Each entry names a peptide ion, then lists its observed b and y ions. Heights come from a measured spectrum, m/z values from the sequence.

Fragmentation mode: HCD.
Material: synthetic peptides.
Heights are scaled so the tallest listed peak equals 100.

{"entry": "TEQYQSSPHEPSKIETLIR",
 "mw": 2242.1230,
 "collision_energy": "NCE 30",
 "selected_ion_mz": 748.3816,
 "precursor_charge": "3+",
 "m_z": [175.12, 231.10, 359.16, 528.82, 661.88, 710.40, 753.92, 797.43, 861.46, 942.99, 1007.02, 1056.64, 1185.68],
 "ab": [10, 50, 30, 27, 12, 51, 24, 75, 52, 100, 41, 49, 16],
 "ann": ["y1+", "b2+", "b3+", "y9++", "y11++", "y12++", "y13++", "y14++", "y15++", "y16++", "y17++", "y9+", "y10+"]}

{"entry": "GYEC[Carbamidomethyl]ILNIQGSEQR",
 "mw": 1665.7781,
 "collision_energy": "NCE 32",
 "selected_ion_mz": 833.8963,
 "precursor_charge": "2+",
 "m_z": [175.12, 221.09, 303.18, 350.13, 432.22, 510.17, 519.25, 576.27, 623.25, 704.33, 736.33, 817.42, 850.38, 931.46, 963.46, 1044.54, 1157.63, 1317.66, 1446.70],
 "ab": [9, 20, 15, 12, 5, 11, 8, 51, 11, 67, 5, 40, 3, 86, 4, 100, 27, 17, 3],
 "ann": ["y1+", "b2+", "y2+", "b3+", "y3+", "b4+", "y4+", "y5+", "b5+", "y6+", "b6+", "y7+", "b7+", "y8+", "b8+", "y9+", "y10+", "y11+", "y12+"]}

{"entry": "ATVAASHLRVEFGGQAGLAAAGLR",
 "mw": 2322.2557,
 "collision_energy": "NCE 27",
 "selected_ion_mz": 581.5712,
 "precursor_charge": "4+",
 "m_z": [173.09, 175.12, 208.63, 244.15, 272.16, 279.67, 288.20, 336.21, 343.20, 345.22, 364.72, 400.24, 414.23, 416.26, 466.25, 487.30, 508.94, 532.61, 551.62, 558.34, 568.31, 589.32, 613.00, 637.35, 638.33, 641.85, 670.36, 671.42, 679.36, 684.71, 698.87, 708.88, 728.44, 751.41, 751.41, 762.90, 798.42, 799.48, 826.93, 883.47, 907.51, 918.99, 954.51, 955.52, 1135.62],
 "ab": [2, 3, 1, 2, 1, 6, 1, 2, 1, 24, 1, 1, 1, 40, 1, 57, 6, 9, 9, 59, 1, 2, 4, 1, 1, 2, 1, 7, 1, 1, 7, 2, 10, 1, 1, 37, 13, 2, 100, 25, 1, 8, 2, 1, 1],
 "ann": ["b2+", "y1+", "y4++", "y5++", "b3+", "y6++", "y2+", "y7++", "b4+", "y3+", "y8++", "y9++", "b5+", "y4+", "b14+++", "y5+", "b15+++", "b16+++", "b17+++", "y6+", "b11++", "b18+++", "b19+++", "y19+++", "b7+", "b12++", "b13++", "y7+", "b22+++", "y21+++", "b14++", "y15++", "y8+", "b8+", "y23+++", "b15++", "b16++", "y9+", "b17++", "b18++", "b9+", "b19++", "b20++", "y19++", "b11+"]}

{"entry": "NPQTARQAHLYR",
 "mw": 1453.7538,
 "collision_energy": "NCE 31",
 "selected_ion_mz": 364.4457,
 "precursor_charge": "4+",
 "m_z": [175.12, 226.14, 294.67, 315.18, 330.18, 338.18, 338.86, 372.54, 415.23, 447.58, 451.27, 507.78, 558.31, 588.33, 622.34, 659.36, 787.42],
 "ab": [51, 16, 21, 3, 8, 88, 46, 53, 9, 18, 100, 29, 62, 15, 60, 4, 4],
 "ann": ["y1+", "y3++", "y4++", "y7+++", "y5++", "y2+", "y8+++", "y9+++", "y10+++", "y11+++", "y3+", "y8++", "y9++", "y4+", "y10++", "y5+", "y6+"]}

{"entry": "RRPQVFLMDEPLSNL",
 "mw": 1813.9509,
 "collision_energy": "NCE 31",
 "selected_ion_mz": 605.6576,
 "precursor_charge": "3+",
 "m_z": [132.10, 246.14, 333.18, 449.27, 514.79, 543.31, 572.31, 636.83, 685.36, 741.90, 785.41, 842.44],
 "ab": [14, 6, 4, 3, 5, 2, 49, 100, 10, 23, 10, 10],
 "ann": ["y1+", "y2+", "y3+", "b7++", "b8++", "y5+", "b9++", "b10++", "b11++", "b12++", "b13++", "b14++"]}

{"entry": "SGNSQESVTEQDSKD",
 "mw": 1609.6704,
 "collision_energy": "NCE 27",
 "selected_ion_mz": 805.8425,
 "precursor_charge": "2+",
 "m_z": [145.06, 259.10, 262.14, 346.14, 349.17, 464.20, 474.19, 592.26, 603.24, 633.28, 676.79, 690.27, 721.30, 733.82, 762.33, 789.34, 822.35, 890.39, 921.42, 1008.45, 1019.43, 1137.49, 1147.49, 1262.51, 1265.55, 1349.55, 1352.58],
 "ab": [4, 19, 17, 26, 29, 33, 18, 34, 23, 3, 5, 6, 31, 5, 3, 16, 100, 7, 27, 77, 5, 61, 7, 5, 18, 3, 16],
 "ann": ["b2+", "b3+", "y2+", "b4+", "y3+", "y4+", "b5+", "y5+", "b6+", "y11++", "y12++", "b7+", "y6+", "y13++", "y14++", "b8+", "y7+", "b9+", "y8+", "y9+", "b10+", "y10+", "b11+", "b12+", "y11+", "b13+", "y12+"]}

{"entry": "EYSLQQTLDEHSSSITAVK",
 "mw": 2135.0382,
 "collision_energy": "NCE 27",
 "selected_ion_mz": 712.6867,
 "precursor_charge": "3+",
 "m_z": [147.11, 246.18, 293.11, 380.15, 418.27, 529.78, 587.29, 643.83, 694.36, 705.41, 758.39, 792.45, 822.42, 878.96, 922.47, 929.51, 1058.55, 1173.57],
 "ab": [22, 8, 22, 10, 7, 14, 28, 28, 76, 6, 65, 13, 54, 32, 100, 11, 6, 5],
 "ann": ["y1+", "y2+", "b2+", "b3+", "y4+", "y10++", "y11++", "y12++", "y13++", "y7+", "y14++", "y8+", "y15++", "y16++", "y17++", "y9+", "y10+", "y11+"]}

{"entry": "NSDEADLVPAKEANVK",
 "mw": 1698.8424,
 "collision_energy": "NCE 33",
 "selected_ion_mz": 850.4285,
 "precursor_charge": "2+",
 "m_z": [147.11, 202.08, 246.18, 317.11, 360.22, 428.75, 431.26, 446.15, 517.19, 534.82, 560.30, 592.34, 627.86, 632.22, 688.40, 692.38, 745.30, 749.89, 759.44, 793.41, 844.37, 856.49, 955.56, 1068.64, 1183.67, 1254.71, 1269.60, 1340.63, 1383.75, 1454.68, 1498.77, 1553.74],
 "ab": [7, 15, 4, 7, 3, 3, 9, 11, 5, 1, 7, 1, 2, 14, 5, 3, 9, 2, 3, 2, 4, 100, 21, 10, 12, 10, 1, 1, 3, 2, 2, 1],
 "ann": ["y1+", "b2+", "y2+", "b3+", "y3+", "y8++", "y4+", "b4+", "b5+", "y10++", "y5+", "y11++", "y12++", "b6+", "y6+", "y13++", "b7+", "y14++", "y7+", "y15++", "b8+", "y8+", "y9+", "y10+", "y11+", "y12+", "b12+", "b13+", "y13+", "b14+", "y14+", "b15+"]}

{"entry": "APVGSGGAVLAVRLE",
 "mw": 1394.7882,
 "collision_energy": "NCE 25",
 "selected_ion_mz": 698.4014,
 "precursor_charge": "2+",
 "m_z": [148.06, 169.10, 261.14, 268.17, 325.19, 412.22, 417.25, 469.24, 516.31, 526.26, 536.31, 564.82, 568.33, 587.35, 597.30, 614.36, 624.87, 662.88, 696.37, 700.44, 799.50, 809.45, 870.54, 880.49, 927.56, 979.56, 984.58, 1071.62, 1128.64, 1227.71, 1324.76],
 "ab": [2, 52, 5, 42, 26, 23, 31, 10, 18, 9, 1, 3, 21, 33, 16, 12, 26, 100, 19, 36, 19, 10, 7, 5, 13, 7, 26, 16, 51, 20, 1],
 "ann": ["y1+", "b2+", "y2+", "b3+", "b4+", "b5+", "y3+", "b6+", "y4+", "b7+", "y11++", "y12++", "b13++", "y5+", "b8+", "y13++", "b14++", "y14++", "b9+", "y6+", "y7+", "b10+", "y8+", "b11+", "y9+", "b12+", "y10+", "y11+", "y12+", "y13+", "y14+"]}

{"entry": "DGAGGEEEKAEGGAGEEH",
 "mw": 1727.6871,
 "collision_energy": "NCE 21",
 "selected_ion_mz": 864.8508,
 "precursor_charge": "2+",
 "m_z": [156.08, 285.12, 471.18, 487.18, 616.22, 656.26, 743.31, 745.26, 778.83, 785.31, 807.34, 856.34, 873.36, 944.40, 984.44, 1073.44, 1113.48, 1258.52, 1573.62],
 "ab": [28, 16, 10, 5, 6, 22, 21, 9, 9, 10, 100, 78, 5, 5, 11, 14, 8, 7, 5],
 "ann": ["y1+", "y2+", "y4+", "b6+", "b7+", "y7+", "y15++", "b8+", "y16++", "y8+", "y17++", "y9+", "b9+", "b10+", "y10+", "b11+", "y11+", "b14+", "b17+"]}

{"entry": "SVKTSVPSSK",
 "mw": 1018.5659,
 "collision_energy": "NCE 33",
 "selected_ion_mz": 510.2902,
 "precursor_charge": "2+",
 "m_z": [147.11, 187.11, 234.14, 416.25, 417.24, 418.23, 517.30, 604.33, 705.38, 833.47],
 "ab": [88, 16, 51, 14, 46, 77, 25, 33, 100, 49],
 "ann": ["y1+", "b2+", "y2+", "b4+", "y8++", "y4+", "y5+", "y6+", "y7+", "y8+"]}

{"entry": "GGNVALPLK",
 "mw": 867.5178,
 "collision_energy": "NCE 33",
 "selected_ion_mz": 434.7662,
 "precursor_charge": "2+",
 "m_z": [115.05, 147.11, 229.09, 260.20, 328.16, 357.25, 399.20, 470.33, 512.28, 541.37, 640.44, 754.48],
 "ab": [14, 26, 40, 12, 7, 100, 3, 34, 1, 62, 17, 3],
 "ann": ["b2+", "y1+", "b3+", "y2+", "b4+", "y3+", "b5+", "y4+", "b6+", "y5+", "y6+", "y7+"]}

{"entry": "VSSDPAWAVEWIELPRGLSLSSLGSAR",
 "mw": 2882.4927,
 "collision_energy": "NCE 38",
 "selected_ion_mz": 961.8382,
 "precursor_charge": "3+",
 "m_z": [175.12, 187.11, 246.16, 333.19, 389.17, 390.21, 503.29, 557.26, 590.33, 602.34, 650.87, 677.36, 707.41, 743.34, 771.93, 790.44, 814.37, 828.48, 877.47, 921.52, 986.04, 990.56, 1035.57, 1047.58, 1071.09, 1164.13, 1191.11, 1199.65, 1248.17, 1300.73, 1349.20, 1392.72],
 "ab": [69, 48, 9, 6, 22, 12, 9, 12, 10, 3, 41, 12, 74, 6, 23, 6, 4, 19, 14, 78, 50, 9, 64, 30, 100, 45, 3, 22, 55, 4, 2, 3],
 "ann": ["y1+", "b2+", "y2+", "y3+", "b4+", "y4+", "y5+", "b6+", "y6+", "y12++", "y13++", "y7+", "y14++", "b7+", "y15++", "y8+", "b8+", "y16++", "y9+", "y17++", "y18++", "y10+", "y19++", "y11+", "y20++", "y21++", "b22++", "y22++", "y23++", "y13+", "y25++", "y26++"]}

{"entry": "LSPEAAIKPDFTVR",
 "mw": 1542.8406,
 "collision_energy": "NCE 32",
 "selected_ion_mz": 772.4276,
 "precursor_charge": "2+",
 "m_z": [175.12, 201.12, 375.24, 431.74, 454.27, 488.28, 498.26, 522.30, 523.80, 559.32, 569.29, 623.84, 637.33, 672.37, 682.38, 715.89, 734.38, 810.47, 862.48, 975.56, 1022.55, 1046.60, 1117.64, 1169.62, 1246.68, 1343.73],
 "ab": [8, 4, 3, 2, 6, 2, 2, 22, 3, 16, 13, 5, 2, 100, 2, 22, 63, 2, 44, 31, 2, 29, 20, 2, 6, 11],
 "ann": ["y1+", "b2+", "y3+", "y7++", "b9++", "y8++", "b5+", "y4+", "y9++", "y10++", "b6+", "y11++", "y5+", "y12++", "b7+", "y13++", "y6+", "b8+", "y7+", "y8+", "b10+", "y9+", "y10+", "b11+", "y11+", "y12+"]}